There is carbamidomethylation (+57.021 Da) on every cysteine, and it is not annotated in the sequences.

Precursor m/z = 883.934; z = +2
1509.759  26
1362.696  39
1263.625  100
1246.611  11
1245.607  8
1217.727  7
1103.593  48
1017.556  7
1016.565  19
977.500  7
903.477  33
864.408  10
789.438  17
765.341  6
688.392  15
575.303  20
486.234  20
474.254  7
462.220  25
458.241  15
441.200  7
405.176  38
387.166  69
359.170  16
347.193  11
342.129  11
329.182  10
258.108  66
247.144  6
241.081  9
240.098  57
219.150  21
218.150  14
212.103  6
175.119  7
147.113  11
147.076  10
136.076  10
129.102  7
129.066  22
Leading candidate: EQFVCSLNTLLDEAK 99%
Modified residues: only the fixed ones
Molecular formula: C76H123N19O27S
Calculated monoisotopic mass: 1765.8557 Da
Precursor neutral mass: 1765.853 Da
Fragment annotation: 129.102: y1-H2O+, 147.113: y1+, 218.150: y2+, 219.150: internal FV-CO, 240.098: b2-H2O+, 241.081: b2-NH3+, 247.144: internal FV, 258.108: b2+, 329.182: y3-H2O+, 347.193: y3+, 387.166: b3-H2O+, 405.176: b3+, 462.220: y4+, 486.234: b4-H2O+, 575.303: y5+, 688.392: y6+, 789.438: y7+, 903.477: y8+, 1016.565: y9+, 1103.593: y10+, 1245.607: y11-H2O+, 1246.611: y11-H2O+ iso1, 1263.625: y11+, 1362.696: y12+, 1509.759: y13+

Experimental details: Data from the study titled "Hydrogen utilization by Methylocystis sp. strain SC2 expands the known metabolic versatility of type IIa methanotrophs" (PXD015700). The sample is from Methylocystis hydrogenophila. Recorded for this sample: strain: SC2; material: cells. The protease here was trypsin. Spectra from Q Exactive.